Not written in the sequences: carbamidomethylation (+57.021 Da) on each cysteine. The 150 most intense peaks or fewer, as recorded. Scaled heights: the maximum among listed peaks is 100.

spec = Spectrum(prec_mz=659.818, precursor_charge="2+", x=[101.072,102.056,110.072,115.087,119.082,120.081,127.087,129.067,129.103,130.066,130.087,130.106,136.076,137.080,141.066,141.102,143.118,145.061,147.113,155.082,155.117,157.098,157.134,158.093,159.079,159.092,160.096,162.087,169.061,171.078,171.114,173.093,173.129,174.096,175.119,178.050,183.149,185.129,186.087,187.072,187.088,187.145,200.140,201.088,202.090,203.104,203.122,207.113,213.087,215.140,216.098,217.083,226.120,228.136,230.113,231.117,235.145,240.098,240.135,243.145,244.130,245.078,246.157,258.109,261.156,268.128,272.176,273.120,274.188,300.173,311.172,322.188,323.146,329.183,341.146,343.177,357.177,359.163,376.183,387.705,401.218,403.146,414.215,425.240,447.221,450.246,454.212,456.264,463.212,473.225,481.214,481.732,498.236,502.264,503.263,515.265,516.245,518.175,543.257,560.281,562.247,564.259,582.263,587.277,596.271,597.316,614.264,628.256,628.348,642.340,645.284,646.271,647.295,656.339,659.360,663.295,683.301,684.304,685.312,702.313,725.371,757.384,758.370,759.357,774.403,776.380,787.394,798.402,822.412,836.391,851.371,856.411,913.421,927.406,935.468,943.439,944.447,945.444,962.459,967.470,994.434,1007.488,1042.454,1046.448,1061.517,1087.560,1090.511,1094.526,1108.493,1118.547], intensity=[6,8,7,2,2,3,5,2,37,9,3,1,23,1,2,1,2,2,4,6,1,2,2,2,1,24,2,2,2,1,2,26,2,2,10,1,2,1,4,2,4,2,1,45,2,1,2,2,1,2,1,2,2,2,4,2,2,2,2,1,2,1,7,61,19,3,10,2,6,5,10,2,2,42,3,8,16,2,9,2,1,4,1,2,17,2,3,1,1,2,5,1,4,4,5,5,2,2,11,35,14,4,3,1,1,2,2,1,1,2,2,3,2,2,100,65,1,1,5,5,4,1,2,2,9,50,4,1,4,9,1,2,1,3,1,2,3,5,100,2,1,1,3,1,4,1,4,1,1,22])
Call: AEGVWITDADNK
Conf.: confident
Other possibilities: none found
Chemical formula: C57H87N15O21 | Bond coverage: 10 of 11 | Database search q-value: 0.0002 | Residues whose order the peaks leave open: A1-E2
Fragment matches: 962.459 y8, 663.295 y6, 258.109 b3, 776.380 y7, 201.088 b2, 329.183 a4, 129.103 y1-H2O, 173.093 a2, 159.092 Imm-W, 1118.547 y10, 261.156 y2, 447.221 y4, 357.177 b4, 562.247 y5, 543.257 b5, 272.176 WI-CO internal, 376.183 y3, 102.056 Imm-E, 343.177 GVW internal, 300.173 WI internal, 515.265 a5, 147.113 y1, 230.113 a3, 403.146 TDAD internal, 944.447 y8-H2O, 646.271 y6-NH3, 130.087 y1-NH3, 215.140 IT internal, 187.072 EG internal, 516.245 WITD internal, 323.146 y6-H2O 2+, 240.098 b3-H2O, 157.098 GV internal, 169.061 EG-H2O internal, 244.130 y2-NH3, 217.083 TD internal, 174.096 a2 iso1, 656.339 b6, 202.090 b2 iso1, 645.284 y6-H2O, 160.096 Imm-W iso1, 759.357 y7-NH3, 187.145 IT-CO internal, 758.370 y7-H2O, 481.732 y8 2+, 456.264 GVWI internal, 757.384 b7, 130.106 y1-H2O iso1, 401.218 WIT internal, 628.348 a6, 243.145 y2-H2O

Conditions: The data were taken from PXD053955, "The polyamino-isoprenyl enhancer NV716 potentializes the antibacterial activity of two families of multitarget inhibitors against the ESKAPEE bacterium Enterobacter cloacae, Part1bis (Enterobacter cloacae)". Taxonomy: Enterobacter cloacae. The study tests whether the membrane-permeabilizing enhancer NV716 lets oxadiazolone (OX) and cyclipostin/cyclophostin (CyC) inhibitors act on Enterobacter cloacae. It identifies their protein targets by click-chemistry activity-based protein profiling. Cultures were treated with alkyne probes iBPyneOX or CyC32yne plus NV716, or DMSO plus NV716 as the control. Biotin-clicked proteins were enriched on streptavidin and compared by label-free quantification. Sample details: strain: ATCC 23355; material: cell lysate; extract: streptavidin enrichment of click-labelled proteins. Cleaved with trypsin. These spectra were measured on Q Exactive Plus. Where isotope peaks gave a fragment's charge, it was converted to its singly charged m/z.